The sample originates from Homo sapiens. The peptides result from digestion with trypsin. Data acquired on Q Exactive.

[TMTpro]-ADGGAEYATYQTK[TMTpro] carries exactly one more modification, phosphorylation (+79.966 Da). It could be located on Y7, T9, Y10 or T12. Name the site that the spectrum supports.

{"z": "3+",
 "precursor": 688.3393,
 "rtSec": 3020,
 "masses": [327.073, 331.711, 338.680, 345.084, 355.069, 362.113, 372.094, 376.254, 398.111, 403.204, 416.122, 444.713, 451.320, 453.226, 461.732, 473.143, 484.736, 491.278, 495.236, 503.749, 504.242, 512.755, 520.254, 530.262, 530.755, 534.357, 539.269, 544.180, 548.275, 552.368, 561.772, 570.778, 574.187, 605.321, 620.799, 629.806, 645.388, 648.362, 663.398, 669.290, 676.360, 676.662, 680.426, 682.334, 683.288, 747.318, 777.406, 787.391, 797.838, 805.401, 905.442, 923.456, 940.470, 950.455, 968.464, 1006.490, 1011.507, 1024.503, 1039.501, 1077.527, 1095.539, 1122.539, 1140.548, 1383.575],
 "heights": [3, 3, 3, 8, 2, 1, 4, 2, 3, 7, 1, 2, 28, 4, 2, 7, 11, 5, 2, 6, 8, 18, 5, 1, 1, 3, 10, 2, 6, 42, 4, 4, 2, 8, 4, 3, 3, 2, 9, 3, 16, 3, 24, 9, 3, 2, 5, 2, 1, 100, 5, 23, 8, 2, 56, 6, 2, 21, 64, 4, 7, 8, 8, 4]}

Modification at Y10 explains y4 at 923.456 and b9 at 1140.548; modification at T9 does not. Placement on Y10 fits y2 at 552.368, y3 at 680.426 and b10 at 1383.575; placement on T12 does not. The assignment to Y10 agrees with y4 at 923.456, b7 at 968.464 and b8 at 1039.501, while the assignment to Y7 does not. Y10 is the modified position, so the peptide reads [TMTpro]-ADGGAEYATY[Phospho]QTK[TMTpro].

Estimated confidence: near certain
Annotation: 805.401: b6, 1039.501: b8, 968.464: b7, 552.368: y2, 451.320: y1, 680.426: y3, 923.456: y4, 1024.503: y5, 512.755: y5^2, 676.360: b5, 539.269: y6-H2O^2, 663.398: y3-NH3, 682.334: prec-H2O^3, 605.321: b4, 1140.548: b9, 940.470: a7, 345.084: int TY[Phospho], 504.242: y5-NH3^2, 1122.539: b9-H2O, 473.143: int TY[Phospho]Q, 1095.539: y6, 503.749: y5-H2O^2, 1006.490: y5-H2O, 548.275: y6^2, 491.278: b2, 905.442: y4-H2O, 777.406: a6, 1383.575: b10, 620.799: y7-H2O^2, 453.226: y4-H2O^2, 1077.527: y6-H2O, 372.094: int Y[Phospho]Q, 398.111: int ATY[Phospho]-H2O, 331.711: y3-H2O^2, 327.073: int TY[Phospho]-H2O, 629.806: y7^2, 534.357: y2-H2O, 544.180: int ATY[Phospho]Q, 648.362: a5, 1011.507: a8, 376.254: b1, 574.187: int TY[Phospho]QT, 950.455: b7-H2O, 787.391: b6-H2O, 416.122: int ATY[Phospho]